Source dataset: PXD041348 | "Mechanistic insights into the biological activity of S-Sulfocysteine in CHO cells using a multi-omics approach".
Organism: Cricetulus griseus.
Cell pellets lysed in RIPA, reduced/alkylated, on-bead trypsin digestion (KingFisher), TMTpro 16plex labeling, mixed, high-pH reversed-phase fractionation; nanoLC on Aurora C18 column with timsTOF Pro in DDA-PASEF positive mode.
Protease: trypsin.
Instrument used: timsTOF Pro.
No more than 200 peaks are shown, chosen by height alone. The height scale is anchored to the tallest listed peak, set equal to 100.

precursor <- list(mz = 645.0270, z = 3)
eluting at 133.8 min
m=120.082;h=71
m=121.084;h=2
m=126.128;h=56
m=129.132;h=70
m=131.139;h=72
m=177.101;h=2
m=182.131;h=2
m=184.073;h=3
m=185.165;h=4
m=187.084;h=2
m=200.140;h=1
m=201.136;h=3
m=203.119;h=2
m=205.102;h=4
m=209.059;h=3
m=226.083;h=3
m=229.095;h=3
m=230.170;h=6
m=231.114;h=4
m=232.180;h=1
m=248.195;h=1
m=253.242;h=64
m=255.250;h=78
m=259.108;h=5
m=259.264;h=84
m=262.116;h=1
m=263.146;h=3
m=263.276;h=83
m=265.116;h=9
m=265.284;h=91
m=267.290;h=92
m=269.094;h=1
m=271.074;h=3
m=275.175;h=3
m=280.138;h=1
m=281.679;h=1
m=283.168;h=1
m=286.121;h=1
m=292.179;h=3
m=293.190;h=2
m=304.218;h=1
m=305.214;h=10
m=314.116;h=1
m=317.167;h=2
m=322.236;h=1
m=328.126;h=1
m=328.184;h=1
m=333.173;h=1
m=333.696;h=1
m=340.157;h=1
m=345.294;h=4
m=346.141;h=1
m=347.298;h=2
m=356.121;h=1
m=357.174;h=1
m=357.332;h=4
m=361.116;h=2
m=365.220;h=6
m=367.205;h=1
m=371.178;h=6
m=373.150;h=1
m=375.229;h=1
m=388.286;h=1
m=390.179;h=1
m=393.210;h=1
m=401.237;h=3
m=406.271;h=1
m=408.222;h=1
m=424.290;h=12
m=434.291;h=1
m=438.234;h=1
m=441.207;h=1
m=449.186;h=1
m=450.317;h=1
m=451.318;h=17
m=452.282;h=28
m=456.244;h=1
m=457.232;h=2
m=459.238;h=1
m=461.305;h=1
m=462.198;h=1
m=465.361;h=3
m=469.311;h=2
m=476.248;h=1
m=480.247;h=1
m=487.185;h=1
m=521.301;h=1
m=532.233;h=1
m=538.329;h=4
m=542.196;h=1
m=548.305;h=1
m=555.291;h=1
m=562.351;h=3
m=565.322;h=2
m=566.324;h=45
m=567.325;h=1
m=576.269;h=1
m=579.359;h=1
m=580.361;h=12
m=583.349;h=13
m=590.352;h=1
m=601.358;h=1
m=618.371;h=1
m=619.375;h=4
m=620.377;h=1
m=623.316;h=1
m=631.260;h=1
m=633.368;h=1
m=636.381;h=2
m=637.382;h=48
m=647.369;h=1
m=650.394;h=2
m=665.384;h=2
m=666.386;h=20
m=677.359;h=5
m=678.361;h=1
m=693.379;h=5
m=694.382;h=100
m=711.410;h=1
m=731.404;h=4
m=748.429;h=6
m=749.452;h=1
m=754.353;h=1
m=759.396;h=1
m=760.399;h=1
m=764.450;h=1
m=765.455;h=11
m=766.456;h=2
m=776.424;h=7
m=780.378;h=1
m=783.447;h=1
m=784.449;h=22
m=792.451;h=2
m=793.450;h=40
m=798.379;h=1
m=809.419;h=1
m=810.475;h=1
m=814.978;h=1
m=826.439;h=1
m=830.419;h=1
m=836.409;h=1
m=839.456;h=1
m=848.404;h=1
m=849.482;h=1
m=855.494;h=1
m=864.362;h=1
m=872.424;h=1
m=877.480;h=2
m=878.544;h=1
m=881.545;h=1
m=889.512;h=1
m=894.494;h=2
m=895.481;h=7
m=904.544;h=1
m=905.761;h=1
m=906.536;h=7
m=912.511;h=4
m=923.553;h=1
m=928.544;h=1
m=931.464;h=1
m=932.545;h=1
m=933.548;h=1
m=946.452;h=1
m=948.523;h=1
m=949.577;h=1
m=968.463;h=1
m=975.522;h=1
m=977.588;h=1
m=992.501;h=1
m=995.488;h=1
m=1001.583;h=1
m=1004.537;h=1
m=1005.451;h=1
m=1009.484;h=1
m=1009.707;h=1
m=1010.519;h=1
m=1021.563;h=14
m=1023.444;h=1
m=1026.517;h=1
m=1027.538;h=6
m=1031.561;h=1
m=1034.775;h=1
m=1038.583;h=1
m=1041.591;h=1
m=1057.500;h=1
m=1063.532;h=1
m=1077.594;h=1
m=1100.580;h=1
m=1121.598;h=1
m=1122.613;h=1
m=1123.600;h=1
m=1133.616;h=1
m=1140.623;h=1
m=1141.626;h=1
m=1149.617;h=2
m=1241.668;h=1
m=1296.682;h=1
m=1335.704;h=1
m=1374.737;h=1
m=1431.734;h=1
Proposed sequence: [+304.2071]-FNQVLDQFGEK[+304.2071]
Confidence: 99%
Also possible: none in contention
PTMs: a TMTpro tag on the N-terminus and a TMTpro tag on K11
Precursor error: -0.5 ppm
Matched intensity: 51%
Cleavages seen: 10 of 10
Order taken from the database: none
Annotation:
* 120.082 = immonium F
* 121.084 = immonium F isotope
* 126.128 = tag reporter
* 129.132 = tag reporter
* 131.139 = tag reporter
* 281.679 = y_2-H2O++
* 305.214 = tag ion
* 328.184 = int VLD
* 357.174 = int LDQ
* 424.290 = a_1+
* 434.291 = y_1-NH3+
* 451.318 = y_1+
* 452.282 = b_1+
* 456.244 = int QVLD
* 462.198 = int QFGE
* 538.329 = a_2+
* 562.351 = y_2-H2O+
* 566.324 = b_2+
* 567.325 = b_2+ isotope
* 580.361 = y_2+
* 619.375 = y_3-H2O+
* 620.377 = y_3-H2O+ isotope
* 637.382 = y_3+
* 666.386 = a_3+
* 677.359 = b_3-NH3+
* 678.361 = b_3-NH3+ isotope
* 694.382 = b_3+
* 765.455 = a_4+
* 766.456 = a_4+ isotope
* 776.424 = b_4-NH3+
* 784.449 = y_4+
* 793.450 = b_4+
* 878.544 = a_5+
* 889.512 = b_5-NH3+
* 894.494 = y_5-H2O+
* 895.481 = y_5-NH3+
* 906.536 = b_5+
* 912.511 = y_5+
* 1004.537 = b_6-NH3+
* 1021.563 = b_6+
* 1027.538 = y_6+
* 1122.613 = y_7-H2O+
* 1123.600 = y_7-NH3+
* 1140.623 = y_7+
* 1141.626 = y_7+ isotope
* 1149.617 = b_7+
* 1296.682 = b_8+
* 1335.704 = b_9-H2O+